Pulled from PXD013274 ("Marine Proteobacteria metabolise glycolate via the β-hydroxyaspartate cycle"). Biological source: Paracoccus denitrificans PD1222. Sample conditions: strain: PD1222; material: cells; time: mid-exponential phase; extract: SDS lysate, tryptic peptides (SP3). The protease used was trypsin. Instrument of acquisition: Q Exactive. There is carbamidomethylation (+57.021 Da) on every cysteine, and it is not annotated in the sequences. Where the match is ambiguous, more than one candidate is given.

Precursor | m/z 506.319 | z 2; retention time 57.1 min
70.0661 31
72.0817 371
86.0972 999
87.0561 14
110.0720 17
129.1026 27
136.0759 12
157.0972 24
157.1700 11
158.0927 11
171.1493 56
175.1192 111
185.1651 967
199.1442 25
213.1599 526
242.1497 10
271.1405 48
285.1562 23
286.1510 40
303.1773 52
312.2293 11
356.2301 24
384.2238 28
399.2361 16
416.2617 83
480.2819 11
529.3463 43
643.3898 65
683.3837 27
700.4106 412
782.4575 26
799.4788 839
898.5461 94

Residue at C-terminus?
Arginine, R.

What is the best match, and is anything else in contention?
IVVGNLIQR - near certain

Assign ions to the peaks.
175.1192 is y1, 303.1773 is y2, 416.2617 is y3, 529.3463 is y4, 643.3898 is y5, 700.4106 is y6, 799.4788 is y7, 898.5461 is y8, 213.1599 is b2, 312.2293 is b3, 158.0927 is y1-NH3, 286.1510 is y2-NH3, 399.2361 is y3-NH3, 683.3837 is y6-NH3, 782.4575 is y7-NH3, 185.1651 is a2, 129.1026 is internal VG-CO, 157.0972 is internal VG, 171.1493 is internal VV-CO, 199.1442 is internal VV, 242.1497 is internal IQ, 271.1405 is internal VGN, 285.1562 is internal GNL, 384.2238 is internal VGNL, 72.0817 is imm. V, 86.0972 is imm. L/I, 87.0561 is imm. N

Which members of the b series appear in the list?
b2 and b3.

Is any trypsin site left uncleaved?
No missed sites.

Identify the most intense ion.
The signal at m/z 86.0972 corresponds to imm. L/I, namely the immonium ion of leucine or isoleucine.

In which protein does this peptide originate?
Probable queuosine precursor transporter (Pden_2662, A1B5F5), residues 191 to 199.